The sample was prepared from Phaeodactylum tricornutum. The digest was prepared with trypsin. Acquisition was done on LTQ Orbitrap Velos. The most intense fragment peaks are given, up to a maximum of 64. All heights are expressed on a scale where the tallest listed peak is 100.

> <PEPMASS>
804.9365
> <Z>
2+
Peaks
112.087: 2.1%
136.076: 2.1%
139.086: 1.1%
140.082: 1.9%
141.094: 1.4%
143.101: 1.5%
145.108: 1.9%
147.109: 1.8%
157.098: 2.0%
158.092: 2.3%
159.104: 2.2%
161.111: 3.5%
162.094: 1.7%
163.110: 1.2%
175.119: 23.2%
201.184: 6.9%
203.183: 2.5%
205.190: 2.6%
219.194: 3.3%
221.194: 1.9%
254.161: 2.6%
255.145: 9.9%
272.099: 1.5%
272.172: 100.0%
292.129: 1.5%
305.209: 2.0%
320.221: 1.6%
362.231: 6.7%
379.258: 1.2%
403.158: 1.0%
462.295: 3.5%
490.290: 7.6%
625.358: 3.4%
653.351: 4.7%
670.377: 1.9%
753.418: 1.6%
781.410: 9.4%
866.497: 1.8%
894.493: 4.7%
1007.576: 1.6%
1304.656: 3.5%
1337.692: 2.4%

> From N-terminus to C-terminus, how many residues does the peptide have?
Number of residues: 11.

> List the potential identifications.
[iTRAQ8plex]-GQYQLLTNDPR - confident, 99%

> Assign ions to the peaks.
175.119  y1
272.172  y2
362.231  b1
490.290  b2
653.351  b3
781.410  b4
894.493  b5
1007.576  b6
1337.692  b9
158.092  y1-NH3
254.161  y2-H2O
255.145  y2-NH3
462.295  a2
625.358  a3
753.418  a4
866.497  a5
292.129  internal-QY
112.087  Imm-R-NH3
136.076  Imm-Y
305.209  cleaved tag

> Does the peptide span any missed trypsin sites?
No missed sites.

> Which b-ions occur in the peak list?
b1, b2, b3, b4, b5, b6 and b9.